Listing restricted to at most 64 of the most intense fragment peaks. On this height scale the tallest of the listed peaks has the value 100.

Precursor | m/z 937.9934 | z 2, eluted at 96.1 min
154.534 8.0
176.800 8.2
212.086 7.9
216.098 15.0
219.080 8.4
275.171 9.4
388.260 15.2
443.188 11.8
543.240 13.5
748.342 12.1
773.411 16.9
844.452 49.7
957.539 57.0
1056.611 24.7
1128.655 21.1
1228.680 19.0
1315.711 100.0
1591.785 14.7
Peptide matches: {"STNTGVSTAVLANGDVLQK": "very high"}
Chemical formula: C78H135N23O30 | Precursor error: -1.2 ppm | Intensity explained: 83% | Backbone bonds with an ion: 9 of 18 | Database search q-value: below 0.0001 | Observed mass: 1873.972 Da
Assignments: 1315.711 is y13, 957.539 is y9, 844.452 is y8, 1056.611 is y10, 1228.680 is y12, 773.411 is y7, 388.260 is y3, 216.098 is int. TN, 543.240 is b6-NH3, 748.342 is b8, 443.188 is b5-H2O, 275.171 is y2

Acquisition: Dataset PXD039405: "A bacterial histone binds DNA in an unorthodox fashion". The study tests whether the histone-fold protein Bd0055 is an abundant chromatin component in the predatory bacterium Bdellovibrio bacteriovorus. Label-free proteomics was done on whole cell extracts of attack-phase cells and on sucrose-gradient fractions (soluble top fraction versus nucleoid fraction) to measure protein abundance and nucleoid enrichment. This deposit holds whole cell extract runs and top-fraction runs, each in duplicate. Experimental condition: organism: Bdellovibrio bacteriovorus; material: cells; extract: whole cell extract; method: Q Exactive, HCD, 120 min gradient. Proteins were cut into peptides with trypsin. Fragmentation used: HCD.